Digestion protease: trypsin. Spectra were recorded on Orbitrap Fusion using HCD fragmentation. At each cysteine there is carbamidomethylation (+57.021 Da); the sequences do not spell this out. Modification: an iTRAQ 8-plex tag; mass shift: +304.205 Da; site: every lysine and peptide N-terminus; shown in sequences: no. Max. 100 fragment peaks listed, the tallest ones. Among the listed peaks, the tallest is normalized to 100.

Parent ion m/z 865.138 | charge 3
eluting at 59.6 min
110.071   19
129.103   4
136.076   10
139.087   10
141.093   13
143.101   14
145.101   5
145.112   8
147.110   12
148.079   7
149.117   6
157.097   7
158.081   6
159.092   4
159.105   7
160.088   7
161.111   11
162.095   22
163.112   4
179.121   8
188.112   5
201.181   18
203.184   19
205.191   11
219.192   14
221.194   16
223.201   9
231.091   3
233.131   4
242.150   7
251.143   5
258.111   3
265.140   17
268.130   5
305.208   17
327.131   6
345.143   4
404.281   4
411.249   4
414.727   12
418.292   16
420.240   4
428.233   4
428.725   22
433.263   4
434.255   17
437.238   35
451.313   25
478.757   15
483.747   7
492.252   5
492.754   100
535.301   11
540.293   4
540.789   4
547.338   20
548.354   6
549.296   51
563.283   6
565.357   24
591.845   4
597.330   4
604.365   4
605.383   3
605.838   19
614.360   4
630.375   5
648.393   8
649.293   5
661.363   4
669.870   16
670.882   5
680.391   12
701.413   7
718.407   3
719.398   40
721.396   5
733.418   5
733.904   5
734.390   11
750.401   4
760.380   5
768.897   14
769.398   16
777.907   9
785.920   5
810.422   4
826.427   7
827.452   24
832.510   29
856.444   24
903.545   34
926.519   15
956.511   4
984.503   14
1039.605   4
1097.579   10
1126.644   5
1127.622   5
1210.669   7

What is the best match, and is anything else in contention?
LEGDHQLLQESLVFDNK
Reliability: secure

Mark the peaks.
110.071 (Imm-H), 242.150 (internal-QL), 418.292 (b1), 428.725 (b5^2), 451.313 (y1), 483.747 (b6-H2O^2), 492.754 (b6^2), 540.293 (b7-H2O^2), 540.789 (b7-NH3^2), 547.338 (b2), 549.296 (b7^2), 565.357 (y2), 597.330 (b8-NH3^2), 604.365 (b3), 605.838 (b8^2), 661.363 (b9-NH3^2), 669.870 (b9^2), 680.391 (y3), 734.390 (b10^2), 768.897 (b11-H2O^2), 769.398 (b11-NH3^2), 777.907 (b11^2), 810.422 (y4-NH3), 827.452 (y4), 856.444 (b5), 926.519 (y5), 956.511 (a6), 984.503 (b6), 1039.605 (y6), 1097.579 (b7), 1126.644 (y7), 1210.669 (b8)

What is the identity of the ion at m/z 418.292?
The peak at m/z 418.292 belongs to b1, i.e. the first residue (L), charge 1+.